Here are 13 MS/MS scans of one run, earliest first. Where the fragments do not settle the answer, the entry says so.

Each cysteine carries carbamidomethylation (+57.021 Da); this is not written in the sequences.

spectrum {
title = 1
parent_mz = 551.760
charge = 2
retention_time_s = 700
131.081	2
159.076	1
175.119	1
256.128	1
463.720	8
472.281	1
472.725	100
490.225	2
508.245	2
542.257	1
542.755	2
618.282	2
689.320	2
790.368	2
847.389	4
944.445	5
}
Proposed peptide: SAPGTAQGEER
Conf.: 99%
Other possibilities: none close
Explained intensity: 98% | Backbone bonds with an ion: 8 of 10 | Order not fixed by the main ion series: G8-E10
Ions assigned: 175.119 (y1), 490.225 (y4), 618.282 (y5), 689.320 (y6), 790.368 (y7), 847.389 (y8), 944.445 (y9), 472.725 (y9++), 508.245 (y10++), 159.076 (b2), 256.128 (b3), 463.720 (y9-H2O++), 131.081 (a2), 542.755 (parent-H2O++)

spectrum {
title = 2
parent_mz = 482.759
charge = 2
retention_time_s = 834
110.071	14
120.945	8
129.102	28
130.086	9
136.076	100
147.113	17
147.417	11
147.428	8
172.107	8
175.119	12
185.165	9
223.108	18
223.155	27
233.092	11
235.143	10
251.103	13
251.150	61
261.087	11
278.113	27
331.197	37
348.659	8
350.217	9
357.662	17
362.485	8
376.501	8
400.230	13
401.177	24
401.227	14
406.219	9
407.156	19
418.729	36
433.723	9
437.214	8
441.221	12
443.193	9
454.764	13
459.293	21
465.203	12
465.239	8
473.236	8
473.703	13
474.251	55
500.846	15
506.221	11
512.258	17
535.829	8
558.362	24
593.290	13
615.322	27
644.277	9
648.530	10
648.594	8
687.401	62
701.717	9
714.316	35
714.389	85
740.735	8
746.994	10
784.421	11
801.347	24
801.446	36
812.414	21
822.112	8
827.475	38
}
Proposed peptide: YNEVKPSK
Conf.: 99%
Other possibilities: none close
Explained intensity: 34% | Backbone bonds with an ion: 6 of 7 | Order not fixed by the main ion series: P6-S7
Ions assigned: 147.113 (y1), 331.197 (y3), 459.293 (y4), 558.362 (y5), 687.401 (y6), 801.446 (y7), 401.227 (y7++), 278.113 (b2), 407.156 (b3), 506.221 (b4), 129.102 (y1-H2O), 130.086 (y1-NH3), 784.421 (y7-NH3), 261.087 (b2-NH3), 136.076 (immonium Y)

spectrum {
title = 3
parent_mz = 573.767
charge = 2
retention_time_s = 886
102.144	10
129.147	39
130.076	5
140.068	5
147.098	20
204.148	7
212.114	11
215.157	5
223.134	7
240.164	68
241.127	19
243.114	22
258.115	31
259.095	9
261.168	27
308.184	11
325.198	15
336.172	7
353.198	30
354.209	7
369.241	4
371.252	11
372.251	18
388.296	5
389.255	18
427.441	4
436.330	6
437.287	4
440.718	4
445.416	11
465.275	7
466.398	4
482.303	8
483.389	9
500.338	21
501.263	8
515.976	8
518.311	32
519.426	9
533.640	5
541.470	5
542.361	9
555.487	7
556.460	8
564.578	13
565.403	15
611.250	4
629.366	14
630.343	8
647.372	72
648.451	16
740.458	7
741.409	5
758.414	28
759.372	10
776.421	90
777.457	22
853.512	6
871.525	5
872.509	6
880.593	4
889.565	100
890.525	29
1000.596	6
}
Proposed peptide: EQLEEEQGGK
Conf.: 60%
Other possibilities: anything else (confidence 40%)
Ions assigned: none made

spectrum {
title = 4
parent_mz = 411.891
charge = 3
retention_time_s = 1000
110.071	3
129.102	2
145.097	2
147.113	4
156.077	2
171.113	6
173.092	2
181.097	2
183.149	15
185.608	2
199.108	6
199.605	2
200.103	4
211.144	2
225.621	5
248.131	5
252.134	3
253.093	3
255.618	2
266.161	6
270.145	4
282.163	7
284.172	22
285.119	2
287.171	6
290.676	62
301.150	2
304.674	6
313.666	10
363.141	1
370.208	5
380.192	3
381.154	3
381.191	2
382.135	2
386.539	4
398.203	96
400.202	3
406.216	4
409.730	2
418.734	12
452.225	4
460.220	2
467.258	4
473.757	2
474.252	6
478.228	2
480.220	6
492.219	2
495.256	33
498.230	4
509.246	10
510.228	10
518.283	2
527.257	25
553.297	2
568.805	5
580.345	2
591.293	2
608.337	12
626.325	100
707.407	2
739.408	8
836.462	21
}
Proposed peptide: PTAQPIVQDHK
Conf.: 99%
Other possibilities: none close
Explained intensity: 79% | Backbone bonds with an ion: 10 of 10 | Order not fixed by the main ion series: none
Ions assigned: 147.113 (y1), 284.172 (y2), 200.103 (y3++), 527.257 (y4), 626.325 (y5), 313.666 (y5++), 739.408 (y6), 370.208 (y6++), 836.462 (y7), 418.734 (y7++), 518.283 (y9++), 568.805 (y10++), 199.108 (b2), 270.145 (b3), 398.203 (b4), 495.256 (b5), 608.337 (b6), 707.407 (b7), 129.102 (y1-H2O), 266.161 (y2-H2O), 381.191 (y3-H2O), 509.246 (y4-H2O), 510.228 (y4-NH3), 255.618 (y4-NH3++), 409.730 (y7-H2O++), 473.757 (y8-H2O++), 474.252 (y8-NH3++), 181.097 (b2-H2O), 252.134 (b3-H2O), 380.192 (b4-H2O), 478.228 (b5-NH3), 171.113 (a2), 467.258 (a5), 580.345 (a6), 406.216 (parent-NH3+++), 145.097 (int(TA-CO)), 173.092 (int(TA)), 183.149 (int(PI-CO)), 211.144 (int(PI)), 253.093 (int(DH)), 301.150 (int(TAQ)), 381.154 (int(QDH)), 480.220 (int(VQDH)), 553.297 (int(PIVQD)), 110.071 (immonium H)

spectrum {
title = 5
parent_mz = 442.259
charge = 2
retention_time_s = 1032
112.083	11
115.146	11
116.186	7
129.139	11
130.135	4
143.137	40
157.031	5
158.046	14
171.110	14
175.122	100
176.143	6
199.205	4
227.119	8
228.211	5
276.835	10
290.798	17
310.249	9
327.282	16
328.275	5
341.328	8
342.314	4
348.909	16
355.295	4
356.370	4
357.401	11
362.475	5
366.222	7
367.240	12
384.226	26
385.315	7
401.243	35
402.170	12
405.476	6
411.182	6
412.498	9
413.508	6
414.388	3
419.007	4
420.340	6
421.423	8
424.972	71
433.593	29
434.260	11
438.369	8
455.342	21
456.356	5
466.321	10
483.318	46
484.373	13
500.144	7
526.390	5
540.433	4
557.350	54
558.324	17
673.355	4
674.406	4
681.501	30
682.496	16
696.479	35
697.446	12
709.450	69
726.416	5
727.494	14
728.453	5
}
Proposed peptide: GLRGVPER
Conf.: 75%
Other possibilities: anything else (confidence 25%)
Ions assigned: 175.122 (y1), 171.110 (b2), 366.222 (b4-H2O)

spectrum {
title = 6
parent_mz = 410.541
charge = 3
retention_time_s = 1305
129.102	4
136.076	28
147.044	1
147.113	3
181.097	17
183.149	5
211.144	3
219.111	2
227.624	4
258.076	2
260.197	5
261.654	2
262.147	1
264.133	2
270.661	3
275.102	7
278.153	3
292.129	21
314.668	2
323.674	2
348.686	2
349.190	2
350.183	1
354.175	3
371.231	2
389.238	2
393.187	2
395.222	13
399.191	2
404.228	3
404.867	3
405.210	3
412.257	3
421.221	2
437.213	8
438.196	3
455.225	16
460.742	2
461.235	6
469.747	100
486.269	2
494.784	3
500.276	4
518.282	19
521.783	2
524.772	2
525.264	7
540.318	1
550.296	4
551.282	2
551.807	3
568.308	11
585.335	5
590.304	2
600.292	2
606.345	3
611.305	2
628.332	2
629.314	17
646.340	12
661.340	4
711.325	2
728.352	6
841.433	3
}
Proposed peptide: YQPLQNHAKM
Conf.: 99%
Other possibilities: none close
Explained intensity: 50% | Backbone bonds with an ion: 6 of 9 | Order not fixed by the main ion series: Y1-Q2, N6-H7, K9-M10
Ions assigned: 278.153 (y2), 349.190 (y3), 600.292 (y5), 728.352 (y6), 841.433 (y7), 421.221 (y7++), 469.747 (y8++), 292.129 (b2), 711.325 (y6-NH3), 461.235 (y8-NH3++), 525.264 (y9-NH3++), 275.102 (b2-NH3), 264.133 (a2), 404.867 (parent-NH3+++), 183.149 (int(PL-CO)), 211.144 (int(PL)), 590.304 (int(PLQNH)), 661.340 (int(PLQNHA)), 136.076 (immonium Y)

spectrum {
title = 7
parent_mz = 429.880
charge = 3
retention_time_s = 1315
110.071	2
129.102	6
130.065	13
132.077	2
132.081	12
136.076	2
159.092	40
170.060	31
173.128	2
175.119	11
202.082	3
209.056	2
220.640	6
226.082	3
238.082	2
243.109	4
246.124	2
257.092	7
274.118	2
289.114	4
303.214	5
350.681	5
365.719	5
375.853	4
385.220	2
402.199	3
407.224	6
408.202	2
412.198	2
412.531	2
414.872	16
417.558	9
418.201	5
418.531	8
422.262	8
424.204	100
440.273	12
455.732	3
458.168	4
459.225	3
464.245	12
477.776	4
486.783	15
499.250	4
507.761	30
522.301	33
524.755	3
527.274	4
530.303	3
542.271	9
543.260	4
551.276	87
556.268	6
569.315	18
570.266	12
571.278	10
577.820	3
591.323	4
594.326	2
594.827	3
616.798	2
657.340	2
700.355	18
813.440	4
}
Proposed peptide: WSSNLMEHKR
Conf.: 99%
Other possibilities: none close
Explained intensity: 63% | Backbone bonds with an ion: 9 of 9 | Order not fixed by the main ion series: none
Ions assigned: 175.119 (y1), 303.214 (y2), 440.273 (y3), 220.640 (y3++), 569.315 (y4), 700.355 (y5), 350.681 (y5++), 813.440 (y6), 407.224 (y6++), 464.245 (y7++), 507.761 (y8++), 551.276 (y9++), 274.118 (b2), 422.262 (y3-H2O), 455.732 (y7-NH3++), 499.250 (y8-NH3++), 542.271 (y9-H2O++), 458.168 (b4-NH3), 570.266 (b5-H2O), 246.124 (a2), 424.204 (parent-NH3+++), 202.082 (int(SN)), 289.114 (int(SSN)), 402.199 (int(SSNL)), 110.071 (immonium H), 159.092 (immonium W)

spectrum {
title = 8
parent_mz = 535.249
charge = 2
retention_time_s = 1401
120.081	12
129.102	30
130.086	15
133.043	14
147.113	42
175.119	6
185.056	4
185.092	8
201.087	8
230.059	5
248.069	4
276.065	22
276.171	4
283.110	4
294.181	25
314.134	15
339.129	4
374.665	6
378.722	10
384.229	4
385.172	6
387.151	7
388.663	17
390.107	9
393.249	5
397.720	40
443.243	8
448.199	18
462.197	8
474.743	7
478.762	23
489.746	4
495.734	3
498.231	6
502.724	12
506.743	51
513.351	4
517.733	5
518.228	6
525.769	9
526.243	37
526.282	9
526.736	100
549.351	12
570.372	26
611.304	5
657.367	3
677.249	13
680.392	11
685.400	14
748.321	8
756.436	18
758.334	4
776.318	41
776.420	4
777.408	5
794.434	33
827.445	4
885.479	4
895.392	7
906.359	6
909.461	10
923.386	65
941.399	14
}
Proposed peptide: CDNMRVFK
Conf.: 99%
Other possibilities: none close
Explained intensity: 63% | Backbone bonds with an ion: 7 of 7 | Order not fixed by the main ion series: none
Ions assigned: 147.113 (y1), 294.181 (y2), 393.249 (y3), 549.351 (y4), 680.392 (y5), 794.434 (y6), 397.720 (y6++), 909.461 (y7), 276.065 (b2), 390.107 (b3), 677.249 (b5), 339.129 (b5++), 776.318 (b6), 388.663 (b6++), 923.386 (b7), 462.197 (b7++), 129.102 (y1-H2O), 130.086 (y1-NH3), 276.171 (y2-H2O), 777.408 (y6-NH3), 906.359 (b7-NH3), 133.043 (a1), 248.069 (a2), 748.321 (a6), 895.392 (a7), 526.243 (parent-H2O++), 526.736 (parent-NH3++), 120.081 (immonium F)

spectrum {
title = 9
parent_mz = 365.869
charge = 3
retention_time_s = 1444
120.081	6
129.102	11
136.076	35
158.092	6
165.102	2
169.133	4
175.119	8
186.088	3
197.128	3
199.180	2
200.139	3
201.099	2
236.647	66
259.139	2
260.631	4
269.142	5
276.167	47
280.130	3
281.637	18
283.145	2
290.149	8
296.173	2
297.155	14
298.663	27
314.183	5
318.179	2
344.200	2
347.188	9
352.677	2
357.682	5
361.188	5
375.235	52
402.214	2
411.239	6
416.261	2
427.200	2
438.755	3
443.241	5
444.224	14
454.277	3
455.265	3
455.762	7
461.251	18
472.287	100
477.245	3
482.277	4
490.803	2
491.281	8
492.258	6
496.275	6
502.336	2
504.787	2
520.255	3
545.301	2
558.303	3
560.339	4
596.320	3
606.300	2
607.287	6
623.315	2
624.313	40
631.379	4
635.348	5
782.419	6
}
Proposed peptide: NAKFYPVTR
Conf.: 99%
Other possibilities: none close
Explained intensity: 76% | Backbone bonds with an ion: 8 of 8 | Order not fixed by the main ion series: none
Ions assigned: 175.119 (y1), 276.167 (y2), 375.235 (y3), 472.287 (y4), 236.647 (y4++), 635.348 (y5), 318.179 (y5++), 782.419 (y6), 455.762 (y7++), 491.281 (y8++), 186.088 (b2), 314.183 (b3), 461.251 (b4), 624.313 (b5), 361.188 (b6++), 259.139 (y2-NH3), 454.277 (y4-H2O), 455.265 (y4-NH3), 482.277 (y8-H2O++), 296.173 (b3-H2O), 297.155 (b3-NH3), 443.241 (b4-H2O), 444.224 (b4-NH3), 606.300 (b5-H2O), 607.287 (b5-NH3), 352.677 (b6-NH3++), 158.092 (a2), 596.320 (a5), 169.133 (int(PV-CO)), 197.128 (int(PV)), 200.139 (int(AK)), 120.081 (immonium F), 136.076 (immonium Y)

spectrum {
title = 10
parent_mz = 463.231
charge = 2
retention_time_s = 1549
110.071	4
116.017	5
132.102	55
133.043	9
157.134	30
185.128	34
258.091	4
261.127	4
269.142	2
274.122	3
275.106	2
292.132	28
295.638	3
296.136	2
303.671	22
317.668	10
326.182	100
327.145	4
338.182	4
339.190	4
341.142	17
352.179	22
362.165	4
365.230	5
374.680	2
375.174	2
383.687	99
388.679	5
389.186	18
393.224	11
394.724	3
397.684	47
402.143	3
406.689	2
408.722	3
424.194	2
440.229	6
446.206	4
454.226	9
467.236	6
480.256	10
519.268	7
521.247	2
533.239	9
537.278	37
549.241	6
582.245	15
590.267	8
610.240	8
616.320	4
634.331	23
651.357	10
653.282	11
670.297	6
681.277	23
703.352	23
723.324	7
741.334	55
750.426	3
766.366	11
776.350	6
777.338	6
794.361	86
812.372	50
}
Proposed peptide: LAAHSGPCL
Conf.: 99%
Other possibilities: none close
Explained intensity: 58% | Backbone bonds with an ion: 8 of 8 | Order not fixed by the main ion series: none
Ions assigned: 132.102 (y1), 292.132 (y2), 389.186 (y3), 446.206 (y4), 533.239 (y5), 670.297 (y6), 741.334 (y7), 812.372 (y8), 406.689 (y8++), 185.128 (b2), 393.224 (b4), 480.256 (b5), 537.278 (b6), 269.142 (b6++), 634.331 (b7), 317.668 (b7++), 794.361 (b8), 397.684 (b8++), 274.122 (y2-H2O), 723.324 (y7-H2O), 362.165 (y7-H2O++), 519.268 (b6-H2O), 616.320 (b7-H2O), 776.350 (b8-H2O), 388.679 (b8-H2O++), 157.134 (a2), 365.230 (a4), 766.366 (a8), 454.226 (parent-H2O++), 258.091 (int(PC)), 296.136 (int(AHS)), 402.143 (int(SGPC)), 110.071 (immonium H), 133.043 (immonium C(cam))

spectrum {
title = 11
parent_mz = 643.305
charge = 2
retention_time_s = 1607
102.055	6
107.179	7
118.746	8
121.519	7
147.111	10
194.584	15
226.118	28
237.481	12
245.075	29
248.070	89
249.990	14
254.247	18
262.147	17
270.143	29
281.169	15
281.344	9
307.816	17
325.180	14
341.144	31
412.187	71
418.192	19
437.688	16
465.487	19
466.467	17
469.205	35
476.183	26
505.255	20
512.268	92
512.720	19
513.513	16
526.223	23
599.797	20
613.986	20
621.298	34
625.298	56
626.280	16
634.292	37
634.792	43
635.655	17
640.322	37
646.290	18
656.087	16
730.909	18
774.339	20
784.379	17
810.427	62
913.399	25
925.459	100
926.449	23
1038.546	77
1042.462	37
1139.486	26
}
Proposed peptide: SCIDGLQPMHK
Conf.: 99%
Other possibilities: none close
Explained intensity: 47% | Backbone bonds with an ion: 7 of 10 | Order not fixed by the main ion series: G5-L6, P8-H10
Ions assigned: 147.111 (y1), 512.268 (y4), 640.322 (y5), 810.427 (y7), 925.459 (y8), 1038.546 (y9), 599.797 (y10++), 248.070 (b2), 476.183 (b4), 646.290 (b6), 774.339 (b7), 1139.486 (b10), 634.292 (parent-H2O++), 634.792 (parent-NH3++), 226.118 (int(QP))

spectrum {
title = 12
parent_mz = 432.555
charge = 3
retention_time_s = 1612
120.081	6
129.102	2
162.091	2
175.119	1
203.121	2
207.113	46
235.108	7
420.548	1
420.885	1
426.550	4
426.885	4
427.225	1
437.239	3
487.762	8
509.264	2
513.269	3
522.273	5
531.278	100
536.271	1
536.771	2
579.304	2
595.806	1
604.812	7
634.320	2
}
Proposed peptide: SFSTWRASTPR
Conf.: 99%
Other possibilities: none close
Explained intensity: 43% | Backbone bonds with an ion: 5 of 10 | Order not fixed by the main ion series: W5-P10
Ions assigned: 175.119 (y1), 437.239 (y7++), 487.762 (y8++), 604.812 (y10++), 235.108 (b2), 522.273 (y9-H2O++), 595.806 (y10-H2O++), 207.113 (a2), 426.550 (parent-H2O+++), 120.081 (immonium F), 426.885 (parent-H2O+++ isotope)

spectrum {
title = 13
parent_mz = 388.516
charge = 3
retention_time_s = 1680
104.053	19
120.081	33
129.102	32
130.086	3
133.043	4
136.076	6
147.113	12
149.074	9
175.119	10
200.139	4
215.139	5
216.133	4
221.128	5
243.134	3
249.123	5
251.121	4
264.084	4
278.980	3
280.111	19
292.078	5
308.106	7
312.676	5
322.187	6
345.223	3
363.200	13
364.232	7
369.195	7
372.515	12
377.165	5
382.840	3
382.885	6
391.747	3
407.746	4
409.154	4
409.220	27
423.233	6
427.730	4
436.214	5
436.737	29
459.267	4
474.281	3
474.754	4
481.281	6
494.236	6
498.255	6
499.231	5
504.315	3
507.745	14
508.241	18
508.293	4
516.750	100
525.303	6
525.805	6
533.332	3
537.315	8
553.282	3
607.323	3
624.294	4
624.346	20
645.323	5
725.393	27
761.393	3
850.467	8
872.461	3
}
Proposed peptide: MCFTSKSFR
Conf.: 99%
Other possibilities: none close
Explained intensity: 65% | Backbone bonds with an ion: 8 of 8 | Order not fixed by the main ion series: none
Ions assigned: 175.119 (y1), 322.187 (y2), 409.220 (y3), 537.315 (y4), 624.346 (y5), 312.676 (y5++), 725.393 (y6), 363.200 (y6++), 872.461 (y7), 436.737 (y7++), 516.750 (y8++), 292.078 (b2), 607.323 (y5-NH3), 427.730 (y7-H2O++), 507.745 (y8-H2O++), 508.241 (y8-NH3++), 264.084 (a2), 382.840 (parent-NH3+++), 216.133 (int(SK)), 221.128 (int(FT-CO)), 249.123 (int(FT)), 280.111 (int(CF-CO)), 308.106 (int(CF)), 409.154 (int(CFT)), 104.053 (immonium M), 120.081 (immonium F), 133.043 (immonium C(cam))

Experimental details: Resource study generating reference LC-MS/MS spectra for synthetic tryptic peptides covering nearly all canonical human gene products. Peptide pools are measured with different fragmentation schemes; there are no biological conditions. The sample: run type: standard. Fragmented using HCD. The sample consists of synthetic peptides.